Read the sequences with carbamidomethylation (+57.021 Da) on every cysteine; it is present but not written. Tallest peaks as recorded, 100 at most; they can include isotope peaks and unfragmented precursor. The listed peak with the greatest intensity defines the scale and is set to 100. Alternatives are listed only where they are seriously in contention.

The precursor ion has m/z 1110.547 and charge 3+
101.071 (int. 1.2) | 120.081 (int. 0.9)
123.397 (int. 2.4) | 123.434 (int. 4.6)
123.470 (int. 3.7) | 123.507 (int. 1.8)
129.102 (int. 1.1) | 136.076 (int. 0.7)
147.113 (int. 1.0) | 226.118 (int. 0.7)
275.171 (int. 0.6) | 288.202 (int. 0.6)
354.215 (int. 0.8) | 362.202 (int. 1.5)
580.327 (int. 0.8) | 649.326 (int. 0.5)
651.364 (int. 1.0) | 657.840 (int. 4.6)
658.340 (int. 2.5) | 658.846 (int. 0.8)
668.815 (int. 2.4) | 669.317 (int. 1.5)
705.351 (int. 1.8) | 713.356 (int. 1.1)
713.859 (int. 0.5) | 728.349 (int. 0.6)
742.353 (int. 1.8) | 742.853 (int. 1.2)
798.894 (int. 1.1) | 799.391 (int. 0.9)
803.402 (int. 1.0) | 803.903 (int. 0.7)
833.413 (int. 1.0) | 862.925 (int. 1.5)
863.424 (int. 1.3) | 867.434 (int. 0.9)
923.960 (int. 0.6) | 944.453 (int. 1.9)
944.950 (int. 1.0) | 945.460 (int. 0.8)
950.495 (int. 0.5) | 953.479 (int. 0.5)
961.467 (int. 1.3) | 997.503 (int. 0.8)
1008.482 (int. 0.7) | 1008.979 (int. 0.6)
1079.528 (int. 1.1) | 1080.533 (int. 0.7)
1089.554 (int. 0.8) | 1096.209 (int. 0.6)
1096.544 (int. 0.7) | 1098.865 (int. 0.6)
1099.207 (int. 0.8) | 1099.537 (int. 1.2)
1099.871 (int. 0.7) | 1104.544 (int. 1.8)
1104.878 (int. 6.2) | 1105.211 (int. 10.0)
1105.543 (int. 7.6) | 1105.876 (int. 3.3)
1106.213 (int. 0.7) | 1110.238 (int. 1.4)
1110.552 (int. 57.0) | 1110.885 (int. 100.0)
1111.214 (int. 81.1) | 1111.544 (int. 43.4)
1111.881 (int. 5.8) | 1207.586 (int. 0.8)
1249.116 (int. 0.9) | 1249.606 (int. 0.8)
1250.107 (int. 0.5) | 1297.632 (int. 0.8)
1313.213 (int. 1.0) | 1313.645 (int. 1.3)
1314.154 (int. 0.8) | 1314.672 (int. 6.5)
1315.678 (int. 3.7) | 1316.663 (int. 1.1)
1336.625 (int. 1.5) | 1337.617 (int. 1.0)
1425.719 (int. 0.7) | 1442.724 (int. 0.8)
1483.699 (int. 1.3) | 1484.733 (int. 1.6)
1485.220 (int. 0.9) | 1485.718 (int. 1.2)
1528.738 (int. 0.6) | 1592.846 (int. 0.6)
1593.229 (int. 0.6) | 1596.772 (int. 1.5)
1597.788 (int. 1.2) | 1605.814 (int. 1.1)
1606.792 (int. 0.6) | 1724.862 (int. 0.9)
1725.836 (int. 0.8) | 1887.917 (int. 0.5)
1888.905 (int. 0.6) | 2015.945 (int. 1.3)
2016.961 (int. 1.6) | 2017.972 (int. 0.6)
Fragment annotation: y1 +K (147.11); y2 +Q (275.17); y3 +S (362.20); y7 (705.35); y8 +Q (833.41); y9 +Q (961.47); y10 +K (1089.55); y12 +PQ (1314.67); y12^2+ (657.84); y13 +Q (1442.72); y14 +Y (1605.81); y14^2+ (803.40); y15^2+ +Q (867.43); y16^2+ +L (923.96); y17^2+ +F (997.50); b4 (580.33); b5 +A (651.36); b8 +GNQ (950.50); b9 +E (1079.53); b10 +Q (1207.59); b11 +E (1336.63); b11^2+ (668.82); b12 +F (1483.70); b12^2+ (742.35); b13 +L (1596.77); b13^2+ (798.89); b14 +Q (1724.86); b14^2+ (862.93); b15 +Y (1887.92); b15^2+ (944.45); b16 +Q (2015.95); b16^2+ (1008.48); b20^2+ (1249.12); b25^2+ (1484.73); y1-H2O (129.10); y12-NH3 (1297.63); y12-NH3^2+ (649.33); y13-NH3 (1425.72); y13-NH3^2+ (713.36); p-H2O^3+ (1104.54); p-NH3^3+ (1104.88); p^3+ (1110.55); int QP (226.12); int PQK (354.22); imm. Q (101.07); imm. F (120.08); imm. Y (136.08); y12^2+ M+1 (658.34); y12^2+ M+2 (658.85); b11^2+ M+1 (669.32); y13-NH3^2+ M+1 (713.86); b12^2+ M+1 (742.85); b13^2+ M+1 (799.39); y14^2+ M+1 (803.90); b14^2+ M+1 (863.42); b15^2+ M+1 (944.95); b15^2+ M+2 (945.46); b16^2+ M+1 (1008.98); b9 M+1 (1080.53); p-NH3^3+ M+1 (1105.21); p-NH3^3+ M+2 (1105.54); p-NH3^3+ M+3 (1105.88); p^3+ M+1 (1110.89); p^3+ M+2 (1111.21); p^3+ M+3 (1111.54); y12 M+1 (1315.68); b11 M+1 (1337.62); b13 M+1 (1597.79); b15 M+1 (1888.91); b16 M+1 (2016.96); b16 M+2 (2017.97)
Candidate sequences:
  RFYLAGNQEQEFLQYQPQKQQGGTQSQK 0.99
Formula: C146H221N43O47
Calculated mass: 3328.6225 Da
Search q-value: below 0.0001
Order taken from the database: R1-L4, G6-Q8, P17-Q18, G22-Q25

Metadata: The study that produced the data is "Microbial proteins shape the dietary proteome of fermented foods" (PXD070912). Recorded for this sample: material: tempeh; extract: SDS lysate, S-Trap tryptic peptides. Peptides were produced with trypsin as the protease. Fragment spectra were generated by HCD and measured on Orbitrap Exploris 480.